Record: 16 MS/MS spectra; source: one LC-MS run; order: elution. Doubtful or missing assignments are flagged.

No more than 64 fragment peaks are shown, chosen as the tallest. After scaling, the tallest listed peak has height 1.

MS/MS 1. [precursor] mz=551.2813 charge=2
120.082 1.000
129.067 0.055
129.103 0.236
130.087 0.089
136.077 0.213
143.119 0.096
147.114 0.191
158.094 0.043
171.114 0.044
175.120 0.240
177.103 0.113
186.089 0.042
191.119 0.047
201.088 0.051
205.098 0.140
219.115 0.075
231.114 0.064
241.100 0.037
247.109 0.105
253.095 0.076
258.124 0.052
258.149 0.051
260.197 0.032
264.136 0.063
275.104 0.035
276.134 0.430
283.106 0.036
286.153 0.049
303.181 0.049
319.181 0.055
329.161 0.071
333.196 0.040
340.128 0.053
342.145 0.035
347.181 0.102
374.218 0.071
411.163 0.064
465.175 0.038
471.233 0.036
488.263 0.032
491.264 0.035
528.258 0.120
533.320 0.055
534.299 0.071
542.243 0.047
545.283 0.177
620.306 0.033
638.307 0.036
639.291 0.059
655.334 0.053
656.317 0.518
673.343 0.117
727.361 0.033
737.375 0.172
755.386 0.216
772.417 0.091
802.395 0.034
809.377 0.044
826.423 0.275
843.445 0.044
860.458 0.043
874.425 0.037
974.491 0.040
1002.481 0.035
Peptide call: no confident match

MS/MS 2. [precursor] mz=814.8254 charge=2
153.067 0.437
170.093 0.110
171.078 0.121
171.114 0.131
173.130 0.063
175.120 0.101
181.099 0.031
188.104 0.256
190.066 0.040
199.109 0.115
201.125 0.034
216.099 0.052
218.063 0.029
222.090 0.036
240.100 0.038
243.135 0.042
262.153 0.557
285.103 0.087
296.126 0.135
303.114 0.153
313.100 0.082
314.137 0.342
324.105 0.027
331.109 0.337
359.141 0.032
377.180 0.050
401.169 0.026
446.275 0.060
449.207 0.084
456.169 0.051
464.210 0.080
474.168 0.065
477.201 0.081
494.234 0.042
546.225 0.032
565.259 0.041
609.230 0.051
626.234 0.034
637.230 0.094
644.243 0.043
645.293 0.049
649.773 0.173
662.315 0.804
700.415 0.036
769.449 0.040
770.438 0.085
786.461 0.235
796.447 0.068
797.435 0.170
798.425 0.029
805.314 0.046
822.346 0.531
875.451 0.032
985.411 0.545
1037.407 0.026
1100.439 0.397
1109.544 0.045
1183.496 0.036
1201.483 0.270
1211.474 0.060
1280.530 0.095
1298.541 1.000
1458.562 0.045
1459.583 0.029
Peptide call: (ac)-AGC(cam)PTDYC(cam)PTSDSR
Probability correct: 80%
Competing matches: anything else - 20%
Ion assignments: 153.07 (b2-H2O) | 171.08 (b2) | 171.11 (int PT-CO) | 175.12 (y1) | 181.10 (int PT-H2O) | 190.07 (int GC(cam)-CO) | 199.11 (int PT) | 218.06 (int GC(cam)) | 262.15 (y2) | 296.13 (int PTD-H2O) | 303.11 (a3) | 313.10 (b3-H2O) | 314.14 (int PTD) | 324.11 (int YC(cam)) | 331.11 (b3) | 359.14 (int C(cam)PT) | 377.18 (y3) | 401.17 (int PTSD) | 464.21 (y4) | 474.17 (int C(cam)PTD) | 477.20 (int PTDY) | 565.26 (y5) | 626.23 (b6-H2O) | 637.23 (int PTDYC(cam)) | 644.24 (b6) | 645.29 (y6-NH3) | 649.77 (y11 2+) | 662.32 (y6) | 805.31 (y7-NH3) | 822.35 (y7) | 985.41 (y8) | 1100.44 (y9) | 1201.48 (y10) | 1280.53 (y11-H2O) | 1298.54 (y11) | 1458.56 (y12)

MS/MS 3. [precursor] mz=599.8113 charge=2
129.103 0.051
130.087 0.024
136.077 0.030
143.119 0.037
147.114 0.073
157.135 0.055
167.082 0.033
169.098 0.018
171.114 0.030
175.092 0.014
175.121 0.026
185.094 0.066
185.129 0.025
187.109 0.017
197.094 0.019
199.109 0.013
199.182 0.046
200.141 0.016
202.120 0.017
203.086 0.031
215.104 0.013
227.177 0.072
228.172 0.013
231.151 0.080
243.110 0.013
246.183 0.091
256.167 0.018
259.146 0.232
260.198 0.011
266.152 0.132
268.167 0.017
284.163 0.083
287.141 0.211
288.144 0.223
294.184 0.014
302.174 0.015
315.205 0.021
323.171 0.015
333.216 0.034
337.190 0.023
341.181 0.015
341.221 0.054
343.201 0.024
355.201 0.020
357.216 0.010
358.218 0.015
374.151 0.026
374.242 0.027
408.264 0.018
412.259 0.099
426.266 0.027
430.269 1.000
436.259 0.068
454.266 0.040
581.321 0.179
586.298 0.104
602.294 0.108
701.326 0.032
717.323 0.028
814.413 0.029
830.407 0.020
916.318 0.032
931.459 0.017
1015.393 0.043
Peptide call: LGPTLDP(ox)ANER
Probability correct: 35%
Competing matches: anything else - 65%
Ion assignments: 143.12 (a2) | 171.11 (b2) | 175.12 (y1) | 268.17 (b3) | 287.14 (y2-NH3) | 602.29 (y5) | 717.32 (y6) | 830.41 (y7) | 931.46 (y8)

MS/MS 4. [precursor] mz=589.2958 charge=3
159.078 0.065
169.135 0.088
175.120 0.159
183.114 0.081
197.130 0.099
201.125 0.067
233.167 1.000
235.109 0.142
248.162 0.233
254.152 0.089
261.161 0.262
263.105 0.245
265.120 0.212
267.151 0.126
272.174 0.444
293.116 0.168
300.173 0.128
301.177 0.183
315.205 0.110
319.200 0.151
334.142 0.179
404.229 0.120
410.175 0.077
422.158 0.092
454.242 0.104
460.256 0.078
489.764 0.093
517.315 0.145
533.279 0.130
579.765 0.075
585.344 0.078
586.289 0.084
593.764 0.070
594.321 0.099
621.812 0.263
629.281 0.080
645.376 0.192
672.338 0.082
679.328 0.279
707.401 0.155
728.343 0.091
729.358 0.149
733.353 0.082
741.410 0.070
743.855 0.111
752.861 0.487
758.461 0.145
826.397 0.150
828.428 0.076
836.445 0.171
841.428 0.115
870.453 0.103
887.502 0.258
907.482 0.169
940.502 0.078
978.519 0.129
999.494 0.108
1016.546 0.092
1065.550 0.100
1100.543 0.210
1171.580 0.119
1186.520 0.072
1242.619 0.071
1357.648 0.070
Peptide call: LFFDAATEEREHATK as its M+1 isotope
Probability correct: 99%
Competing matches: nothing close
Modifications: none
Elemental formula: C78H117N21O26
Ion assignments: 233.17 (a2) | 248.16 (y2) | 261.16 (b2) | 319.20 (y3) | 334.14 (int FDA) | 410.18 (int FFD) | 586.29 (y10 2+) | 621.81 (y11 2+) | 679.33 (y12 2+) | 741.41 (y6) | 743.86 (y13-H2O 2+) | 752.86 (y13 2+) | 826.40 (y14 2+) | 870.45 (y7) | 999.49 (y8) | 1100.54 (y9) | 1171.58 (y10) | 1242.62 (y11) | 1357.65 (y12)

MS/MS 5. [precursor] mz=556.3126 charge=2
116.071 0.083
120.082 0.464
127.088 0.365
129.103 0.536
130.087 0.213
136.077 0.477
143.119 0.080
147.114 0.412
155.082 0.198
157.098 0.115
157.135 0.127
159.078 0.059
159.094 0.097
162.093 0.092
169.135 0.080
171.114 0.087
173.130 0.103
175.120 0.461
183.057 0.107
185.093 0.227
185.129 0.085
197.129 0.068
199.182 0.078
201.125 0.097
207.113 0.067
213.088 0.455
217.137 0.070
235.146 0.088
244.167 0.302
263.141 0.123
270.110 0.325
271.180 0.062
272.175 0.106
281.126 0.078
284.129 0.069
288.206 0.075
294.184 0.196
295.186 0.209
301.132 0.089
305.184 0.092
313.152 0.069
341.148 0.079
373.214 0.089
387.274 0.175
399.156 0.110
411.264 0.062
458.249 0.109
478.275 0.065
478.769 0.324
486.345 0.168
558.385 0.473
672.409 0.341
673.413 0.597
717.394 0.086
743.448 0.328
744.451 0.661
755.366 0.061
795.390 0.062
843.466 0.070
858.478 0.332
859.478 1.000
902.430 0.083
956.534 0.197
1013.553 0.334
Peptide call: VGPDADAVVIR
Probability correct: 99%
Competing matches: nothing close
Modifications: none
Elemental formula: C48H82N14O16
Protein match: LCP18 (692371, O96052)
Ion assignments: 129.10 (a2) | 157.10 (b2) | 175.12 (y1) | 271.18 (y2-NH3) | 288.21 (y2) | 387.27 (y3) | 486.35 (y4) | 672.41 (y6) | 743.45 (y7) | 858.48 (y8)

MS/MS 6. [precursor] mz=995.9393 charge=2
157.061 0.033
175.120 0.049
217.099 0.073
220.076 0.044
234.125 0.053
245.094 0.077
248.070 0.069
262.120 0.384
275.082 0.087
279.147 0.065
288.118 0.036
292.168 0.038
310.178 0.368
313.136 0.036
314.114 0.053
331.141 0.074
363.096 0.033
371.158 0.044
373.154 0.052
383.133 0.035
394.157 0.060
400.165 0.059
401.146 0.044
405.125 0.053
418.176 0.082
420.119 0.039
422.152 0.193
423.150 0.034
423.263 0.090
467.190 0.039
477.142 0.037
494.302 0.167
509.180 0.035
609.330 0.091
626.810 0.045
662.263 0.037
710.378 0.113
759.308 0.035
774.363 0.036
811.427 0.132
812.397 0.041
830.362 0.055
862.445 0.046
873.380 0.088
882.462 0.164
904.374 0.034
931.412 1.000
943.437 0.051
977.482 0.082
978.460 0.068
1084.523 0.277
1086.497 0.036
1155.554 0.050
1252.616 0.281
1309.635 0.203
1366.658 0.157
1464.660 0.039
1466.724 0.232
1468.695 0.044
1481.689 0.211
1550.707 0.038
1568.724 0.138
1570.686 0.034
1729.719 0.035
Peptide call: FNC(cam)SN(deam)GGPASDATTDAIYK as its M+1 isotope
Probability correct: 90%
Competing matches: nothing close
Modifications: carbamidomethylation on C3 and deamidation on N5
Elemental formula: C83H124N22O33S
Protein match: phosphoglucomutase (alpha-D-glucose-1,6-bisphosphate-dependent) (A0A8R2ANZ7)
Ion assignments: 220.08 (int C(cam)S-CO) | 234.13 (a2) | 245.09 (b2-NH3) | 248.07 (int C(cam)S) | 262.12 (b2) | 275.08 (int NC(cam)) | 292.17 (y2-H2O) | 310.18 (y2) | 371.16 (int PASD) | 394.16 (a3) | 405.13 (b3-NH3) | 420.12 (int C(cam)SN(deam)G) | 422.15 (b3) | 423.26 (y3) | 477.14 (int NC(cam)SN(deam)) | 494.30 (y4) | 509.18 (b4) | 609.33 (y5) | 626.81 (y12 2+) | 710.38 (y6) | 811.43 (y7) | 882.46 (y8) | 1084.52 (y10) | 1155.55 (y11) | 1252.62 (y12) | 1309.64 (y13) | 1366.66 (y14) | 1464.66 (y15-NH3) | 1481.69 (y15) | 1550.71 (y16-H2O) | 1568.72 (y16)

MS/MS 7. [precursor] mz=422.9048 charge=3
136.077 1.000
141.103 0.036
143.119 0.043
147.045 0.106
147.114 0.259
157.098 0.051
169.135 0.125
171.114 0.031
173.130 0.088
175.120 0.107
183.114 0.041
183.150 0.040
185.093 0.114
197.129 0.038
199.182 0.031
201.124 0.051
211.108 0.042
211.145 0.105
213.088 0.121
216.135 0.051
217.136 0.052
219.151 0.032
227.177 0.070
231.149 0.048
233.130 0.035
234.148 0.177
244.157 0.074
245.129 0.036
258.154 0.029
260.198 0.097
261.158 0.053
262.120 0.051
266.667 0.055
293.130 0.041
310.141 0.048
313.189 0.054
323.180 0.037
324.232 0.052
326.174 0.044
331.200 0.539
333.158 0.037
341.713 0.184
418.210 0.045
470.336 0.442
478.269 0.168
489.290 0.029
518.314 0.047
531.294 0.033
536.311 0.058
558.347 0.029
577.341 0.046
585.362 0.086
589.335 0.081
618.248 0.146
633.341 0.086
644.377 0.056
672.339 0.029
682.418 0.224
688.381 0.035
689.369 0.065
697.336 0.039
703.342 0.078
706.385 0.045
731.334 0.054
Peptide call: VKNFAEVFPSK as its M+1 isotope
Probability correct: 99%
Competing matches: nothing close
Modifications: none
Elemental formula: C60H92N14O16
Ion assignments: 147.11 (y1) | 157.10 (y3-H2O 2+) | 211.15 (b2-NH3) | 216.14 (y2-H2O) | 234.15 (y2) | 313.19 (y3-H2O) | 331.20 (y3) | 333.16 (int NFA) | 478.27 (y4) | 489.29 (b4) | 577.34 (y5) | 672.34 (b6-NH3) | 688.38 (y6-H2O) | 689.37 (b6) | 706.39 (y6)

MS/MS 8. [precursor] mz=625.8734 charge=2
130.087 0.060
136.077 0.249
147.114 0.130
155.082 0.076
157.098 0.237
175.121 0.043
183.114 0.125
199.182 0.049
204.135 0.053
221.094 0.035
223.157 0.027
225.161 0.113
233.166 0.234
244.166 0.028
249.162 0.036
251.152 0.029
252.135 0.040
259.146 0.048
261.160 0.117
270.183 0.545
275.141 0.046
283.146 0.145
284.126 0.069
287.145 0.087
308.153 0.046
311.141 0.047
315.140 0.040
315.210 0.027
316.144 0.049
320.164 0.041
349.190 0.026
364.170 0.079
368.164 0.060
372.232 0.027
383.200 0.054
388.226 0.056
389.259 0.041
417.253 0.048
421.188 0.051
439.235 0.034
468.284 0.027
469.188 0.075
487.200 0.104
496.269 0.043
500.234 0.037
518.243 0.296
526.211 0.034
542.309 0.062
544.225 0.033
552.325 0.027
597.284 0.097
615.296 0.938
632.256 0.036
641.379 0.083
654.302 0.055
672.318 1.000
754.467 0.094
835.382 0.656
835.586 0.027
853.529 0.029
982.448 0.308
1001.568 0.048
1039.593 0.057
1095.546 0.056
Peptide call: LPGEVLVAAPGAR as its M+1 isotope
Probability correct: 60%
Competing matches: anything else - 40%
Ion assignments: 175.12 (y1) | 383.20 (y4-NH3) | 468.28 (a5) | 496.27 (b5) | 542.31 (y6) | 641.38 (y7) | 754.47 (y8) | 853.53 (y9) | 1039.59 (y11)

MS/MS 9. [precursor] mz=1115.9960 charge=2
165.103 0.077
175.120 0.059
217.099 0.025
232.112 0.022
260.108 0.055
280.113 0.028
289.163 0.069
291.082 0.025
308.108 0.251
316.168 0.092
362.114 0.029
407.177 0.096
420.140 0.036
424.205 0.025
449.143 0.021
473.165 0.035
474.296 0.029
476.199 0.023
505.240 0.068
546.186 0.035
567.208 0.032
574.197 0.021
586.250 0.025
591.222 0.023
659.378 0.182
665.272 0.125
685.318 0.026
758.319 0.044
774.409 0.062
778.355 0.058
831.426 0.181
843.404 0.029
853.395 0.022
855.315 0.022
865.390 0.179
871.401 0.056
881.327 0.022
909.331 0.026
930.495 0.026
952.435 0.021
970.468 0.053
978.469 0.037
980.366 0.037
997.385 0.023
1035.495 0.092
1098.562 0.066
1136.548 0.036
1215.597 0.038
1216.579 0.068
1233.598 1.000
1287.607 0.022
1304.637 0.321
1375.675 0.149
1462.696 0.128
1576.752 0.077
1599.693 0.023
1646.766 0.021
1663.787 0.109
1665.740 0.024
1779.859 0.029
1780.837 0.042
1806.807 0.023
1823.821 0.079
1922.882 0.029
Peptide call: FC(cam)VC(cam)SNSAAPTGLSIC(cam)SENR as its M+1 isotope
Probability correct: 99%
Competing matches: nothing close
Modifications: carbamidomethylation on C2, carbamidomethylation on C4 and carbamidomethylation on C16
Elemental formula: C89H144N28O33S3
Ion assignments: 175.12 (y1) | 232.11 (int C(cam)V-CO) | 260.11 (int C(cam)V) | 280.11 (a2) | 289.16 (y2) | 308.11 (b2) | 362.11 (int C(cam)SN) | 407.18 (b3) | 420.14 (int C(cam)VC(cam)) | 505.24 (y4) | 567.21 (b4) | 665.27 (y5) | 778.36 (y6) | 855.32 (b7) | 865.39 (y7) | 909.33 (b8-NH3) | 978.47 (y8) | 980.37 (b9-NH3) | 997.39 (b9) | 1035.50 (y9) | 1136.55 (y10) | 1215.60 (y11-H2O) | 1216.58 (y11-NH3) | 1233.60 (y11) | 1287.61 (y12-NH3) | 1304.64 (y12) | 1375.68 (y13) | 1462.70 (y14) | 1576.75 (y15) | 1646.77 (y16-NH3) | 1663.79 (y16) | 1823.82 (y17) | 1922.88 (y18)

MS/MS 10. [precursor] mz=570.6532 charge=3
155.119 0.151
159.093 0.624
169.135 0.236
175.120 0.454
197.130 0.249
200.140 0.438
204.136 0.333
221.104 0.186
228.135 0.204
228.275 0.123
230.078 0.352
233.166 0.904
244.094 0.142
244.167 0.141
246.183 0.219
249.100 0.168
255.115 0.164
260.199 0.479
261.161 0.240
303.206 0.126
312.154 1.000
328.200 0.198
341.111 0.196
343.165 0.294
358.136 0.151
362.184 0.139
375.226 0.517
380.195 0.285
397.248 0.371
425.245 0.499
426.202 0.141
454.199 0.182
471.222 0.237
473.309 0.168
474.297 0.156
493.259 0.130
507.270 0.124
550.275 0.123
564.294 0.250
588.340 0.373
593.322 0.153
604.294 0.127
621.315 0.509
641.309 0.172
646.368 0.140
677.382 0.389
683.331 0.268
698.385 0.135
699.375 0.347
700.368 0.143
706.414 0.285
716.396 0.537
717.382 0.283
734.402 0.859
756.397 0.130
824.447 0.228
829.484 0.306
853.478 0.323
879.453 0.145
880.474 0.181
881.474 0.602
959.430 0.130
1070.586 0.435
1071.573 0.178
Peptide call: NIAH(cam)GALFLQDNLVK
Probability correct: 65%
Competing matches: (cam)-NIAHGALFLQDNLVK - 5%; anything else - 30%
These differ only in where the modification sits.
Ion assignments (best match): 200.14 (a2) | 228.14 (b2) | 246.18 (y2) | 343.17 (int DNL) | 358.14 (int QDN) | 471.22 (int LQDN) | 473.31 (y4) | 493.26 (b4) | 550.28 (b5) | 588.34 (y5) | 593.32 (a6) | 604.29 (b6-NH3) | 621.32 (b6) | 698.39 (y6-H2O) | 699.38 (y6-NH3) | 716.40 (y6) | 717.38 (b7-NH3) | 734.40 (b7) | 829.48 (y7) | 853.48 (a8) | 881.47 (b8)

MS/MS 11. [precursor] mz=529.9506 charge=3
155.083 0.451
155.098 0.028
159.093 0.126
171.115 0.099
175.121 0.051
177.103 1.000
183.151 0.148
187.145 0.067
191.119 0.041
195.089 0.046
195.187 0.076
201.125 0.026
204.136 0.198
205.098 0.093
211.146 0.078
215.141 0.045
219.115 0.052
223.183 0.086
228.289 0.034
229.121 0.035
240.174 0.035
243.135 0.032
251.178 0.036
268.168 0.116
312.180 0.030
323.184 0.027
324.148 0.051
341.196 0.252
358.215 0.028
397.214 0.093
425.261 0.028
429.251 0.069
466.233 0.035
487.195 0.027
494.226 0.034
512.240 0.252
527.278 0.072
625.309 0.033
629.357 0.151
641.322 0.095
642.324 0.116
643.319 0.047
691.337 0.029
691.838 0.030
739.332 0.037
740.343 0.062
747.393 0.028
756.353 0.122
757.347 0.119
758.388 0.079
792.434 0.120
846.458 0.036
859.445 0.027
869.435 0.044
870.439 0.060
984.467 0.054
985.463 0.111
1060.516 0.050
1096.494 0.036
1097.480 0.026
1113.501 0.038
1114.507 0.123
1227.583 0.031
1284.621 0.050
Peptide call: PLFAVSNTEGFLHR
Probability correct: 90%
Competing matches: nothing close
Modifications: none
Elemental formula: C73H110N20O20
Ion assignments: 175.12 (y1) | 183.15 (a2) | 211.15 (b2) | 312.18 (y2) | 358.22 (b3) | 425.26 (y3) | 429.25 (b4) | 629.36 (y5) | 758.39 (y6) | 859.45 (y7) | 1060.52 (y9)

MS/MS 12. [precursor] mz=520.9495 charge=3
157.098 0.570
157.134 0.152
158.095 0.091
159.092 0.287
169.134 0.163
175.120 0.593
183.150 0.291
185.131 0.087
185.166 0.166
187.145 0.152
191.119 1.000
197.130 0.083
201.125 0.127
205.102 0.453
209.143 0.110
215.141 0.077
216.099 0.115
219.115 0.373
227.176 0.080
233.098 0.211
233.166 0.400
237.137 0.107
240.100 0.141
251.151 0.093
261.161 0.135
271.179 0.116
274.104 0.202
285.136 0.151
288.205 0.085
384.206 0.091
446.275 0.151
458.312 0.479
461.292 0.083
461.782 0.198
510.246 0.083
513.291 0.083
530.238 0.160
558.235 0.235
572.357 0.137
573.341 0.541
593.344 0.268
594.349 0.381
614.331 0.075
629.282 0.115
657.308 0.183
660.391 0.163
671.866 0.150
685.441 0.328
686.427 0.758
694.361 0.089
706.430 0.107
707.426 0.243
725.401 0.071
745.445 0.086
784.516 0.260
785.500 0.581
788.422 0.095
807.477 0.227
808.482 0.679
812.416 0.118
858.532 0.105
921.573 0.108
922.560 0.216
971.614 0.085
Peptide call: FATGDFHVIN(deam)GILR
Probability correct: 99%
Competing matches: nothing close
Modifications: deamidation on N10
Elemental formula: C72H109N19O20
Protein match: Exportin-2 (A0A8R2ANK0)
Ion assignments: 158.10 (y1-NH3) | 175.12 (y1) | 191.12 (a2) | 219.12 (b2) | 271.18 (y2-NH3) | 274.10 (int TGD) | 288.21 (y2) | 384.21 (int FHV) | 458.31 (y4) | 461.78 (y8 2+) | 573.34 (y5) | 671.87 (y12 2+) | 686.43 (y6) | 785.50 (y7) | 922.56 (y8)

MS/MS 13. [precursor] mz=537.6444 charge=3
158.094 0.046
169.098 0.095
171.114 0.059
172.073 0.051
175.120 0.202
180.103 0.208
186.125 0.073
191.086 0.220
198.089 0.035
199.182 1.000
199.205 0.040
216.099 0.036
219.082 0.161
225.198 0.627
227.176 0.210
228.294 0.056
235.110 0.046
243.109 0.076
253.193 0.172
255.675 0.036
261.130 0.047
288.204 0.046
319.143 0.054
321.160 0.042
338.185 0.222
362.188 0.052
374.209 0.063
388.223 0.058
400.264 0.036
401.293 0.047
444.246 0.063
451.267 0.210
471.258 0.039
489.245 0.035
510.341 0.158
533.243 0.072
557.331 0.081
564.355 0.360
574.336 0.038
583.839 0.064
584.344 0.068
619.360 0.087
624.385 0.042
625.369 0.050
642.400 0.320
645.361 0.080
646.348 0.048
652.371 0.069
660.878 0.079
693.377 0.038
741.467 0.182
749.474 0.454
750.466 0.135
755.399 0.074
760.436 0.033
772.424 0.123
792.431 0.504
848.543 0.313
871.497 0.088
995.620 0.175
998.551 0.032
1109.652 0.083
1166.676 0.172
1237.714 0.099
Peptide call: LIM(ox)AGNFVK(cam)LIYR
Probability correct: 90%
Competing matches: nothing close
Modifications: oxidation on M3 and carbamidomethylation on K9
Elemental formula: C75H123N19O18S
Ion assignments: 158.09 (y1-NH3) | 172.07 (int GN) | 175.12 (y1) | 191.09 (int M(ox)A-CO) | 199.18 (a2) | 219.08 (int M(ox)A) | 227.18 (b2) | 243.11 (int AGN) | 261.13 (int IM(ox)) | 319.14 (int GNF) | 321.16 (y2-NH3) | 338.19 (y2) | 374.21 (b3) | 451.27 (y3) | 564.36 (y4) | 583.84 (y9 2+) | 584.34 (y9 2+ isotope) | 619.36 (y10 2+) | 749.47 (y5) | 848.54 (y6) | 995.62 (y7) | 1109.65 (y8) | 1166.68 (y9) | 1237.71 (y10)

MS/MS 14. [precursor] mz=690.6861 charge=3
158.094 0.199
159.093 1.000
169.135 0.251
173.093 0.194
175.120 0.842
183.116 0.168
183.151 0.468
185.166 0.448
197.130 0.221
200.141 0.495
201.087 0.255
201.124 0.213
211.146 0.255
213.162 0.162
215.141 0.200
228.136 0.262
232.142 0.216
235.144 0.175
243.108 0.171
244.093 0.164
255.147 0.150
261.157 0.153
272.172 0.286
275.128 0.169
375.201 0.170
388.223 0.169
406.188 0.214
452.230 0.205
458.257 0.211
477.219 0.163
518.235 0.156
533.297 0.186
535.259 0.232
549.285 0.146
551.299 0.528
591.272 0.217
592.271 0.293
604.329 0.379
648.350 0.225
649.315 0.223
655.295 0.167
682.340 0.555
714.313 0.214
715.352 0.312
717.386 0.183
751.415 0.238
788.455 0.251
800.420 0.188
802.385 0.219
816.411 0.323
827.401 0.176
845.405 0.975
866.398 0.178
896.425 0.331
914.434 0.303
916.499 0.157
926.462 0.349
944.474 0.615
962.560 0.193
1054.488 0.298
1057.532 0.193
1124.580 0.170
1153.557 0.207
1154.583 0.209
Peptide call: IEYDHPVEAVQ(deam)AIAMLNR
Probability correct: 25%
Competing matches: IEYDHPVEAVQAIAMLNR as its M+1 isotope - 20%; anything else - 55%
Deamidation and a 13C precursor both add about 1 Da.
Ion assignments (best match): 158.09 (y1-NH3) | 175.12 (y1) | 215.14 (a2) | 533.30 (y4) | 604.33 (y5) | 788.46 (y7) | 1054.49 (b9) | 1153.56 (b10)

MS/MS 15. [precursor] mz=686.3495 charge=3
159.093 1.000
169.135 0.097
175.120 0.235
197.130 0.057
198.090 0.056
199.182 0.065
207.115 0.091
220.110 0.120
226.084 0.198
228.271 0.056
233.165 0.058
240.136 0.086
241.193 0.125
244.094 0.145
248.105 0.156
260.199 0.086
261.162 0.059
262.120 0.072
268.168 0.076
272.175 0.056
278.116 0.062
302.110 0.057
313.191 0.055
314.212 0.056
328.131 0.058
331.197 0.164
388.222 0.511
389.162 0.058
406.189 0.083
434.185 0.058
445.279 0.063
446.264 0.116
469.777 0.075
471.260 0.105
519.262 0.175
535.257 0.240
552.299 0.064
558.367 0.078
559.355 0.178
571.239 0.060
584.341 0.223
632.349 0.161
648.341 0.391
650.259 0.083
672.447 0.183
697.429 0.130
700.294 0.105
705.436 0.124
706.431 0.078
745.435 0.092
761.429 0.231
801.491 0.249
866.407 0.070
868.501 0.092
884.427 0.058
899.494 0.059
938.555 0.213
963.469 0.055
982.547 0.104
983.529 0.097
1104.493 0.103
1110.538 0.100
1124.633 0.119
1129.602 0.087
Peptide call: LMHGLLGSADDWLLM(ox)GPSK
Probability correct: 80%
Competing matches: LMHGLLGSADDW(ox)LLMGPSK - 10%
These differ only in where the modification sits.
Protein match: Egg-specific protein (693022, Q17219)
Ion assignments (best match): 159.09 (immonium W) | 220.11 (b4 2+) | 313.19 (y3-H2O) | 331.20 (y3) | 388.22 (y4) | 471.26 (y5-CH4SO) | 535.26 (y5) | 552.30 (b5) | 584.34 (y6-CH4SO) | 648.34 (y6) | 697.43 (y7-CH4SO) | 761.43 (y7) | 963.47 (y18-H2O 2+) | 1110.54 (b11)

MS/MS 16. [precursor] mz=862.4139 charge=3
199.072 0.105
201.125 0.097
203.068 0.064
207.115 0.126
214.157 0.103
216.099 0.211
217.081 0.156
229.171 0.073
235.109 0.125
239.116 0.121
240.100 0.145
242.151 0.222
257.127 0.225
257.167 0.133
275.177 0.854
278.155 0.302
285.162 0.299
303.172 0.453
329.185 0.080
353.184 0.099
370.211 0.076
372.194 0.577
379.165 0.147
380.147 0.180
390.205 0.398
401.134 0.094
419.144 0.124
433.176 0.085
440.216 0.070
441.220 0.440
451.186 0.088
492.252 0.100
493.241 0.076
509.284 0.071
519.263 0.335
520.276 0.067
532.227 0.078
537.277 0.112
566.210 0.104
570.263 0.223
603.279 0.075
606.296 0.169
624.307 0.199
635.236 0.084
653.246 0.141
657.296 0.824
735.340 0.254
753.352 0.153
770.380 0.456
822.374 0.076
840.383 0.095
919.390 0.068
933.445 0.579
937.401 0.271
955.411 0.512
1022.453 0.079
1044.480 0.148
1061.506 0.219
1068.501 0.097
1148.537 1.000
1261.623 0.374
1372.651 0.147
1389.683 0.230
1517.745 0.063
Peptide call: (ac)-LFSFSESDLQQLSQYISEYMK
Probability correct: 85%
Competing matches: anything else - 15%
Modifications: acetylation on the N-terminus
Elemental formula: C117H173N25O39S
Ion assignments: 199.07 (int SE-H2O) | 201.13 (int LS) | 203.07 (int SD) | 207.12 (int FS-CO) | 214.16 (int LQ-CO) | 216.10 (int SQ) | 217.08 (int SE) | 235.11 (int FS) | 242.15 (int LQ) | 257.13 (int QQ) | 275.18 (a2) | 278.16 (y2) | 285.16 (b2-H2O) | 303.17 (b2) | 329.19 (int QLS) | 370.21 (int LQQ) | 372.19 (b3-H2O) | 379.17 (int SQY) | 380.15 (int SEY) | 390.21 (b3) | 419.14 (int SESD) | 441.22 (y3) | 451.19 (int SFSE) | 492.25 (int LSQY) | 519.26 (b4-H2O) | 537.28 (b4) | 570.26 (y4) | 606.30 (b5-H2O) | 624.31 (b5) | 657.30 (y5) | 735.34 (b6-H2O) | 753.35 (b6) | 770.38 (y6) | 822.37 (b7-H2O) | 840.38 (b7) | 933.45 (y7) | 937.40 (b8-H2O) | 955.41 (b8) | 1044.48 (y8-NH3) | 1061.51 (y8) | 1068.50 (b9) | 1148.54 (y9) | 1261.62 (y10) | 1372.65 (y11-NH3) | 1389.68 (y11) | 1517.75 (y12)

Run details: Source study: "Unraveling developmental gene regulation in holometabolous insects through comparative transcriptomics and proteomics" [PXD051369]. The sample was obtained from Bombyx mori. Experimental condition: material: whole animal; time: egg, freshly laid (white); stage: egg. Protease: trypsin. Measured on Orbitrap Exploris 480 (HCD).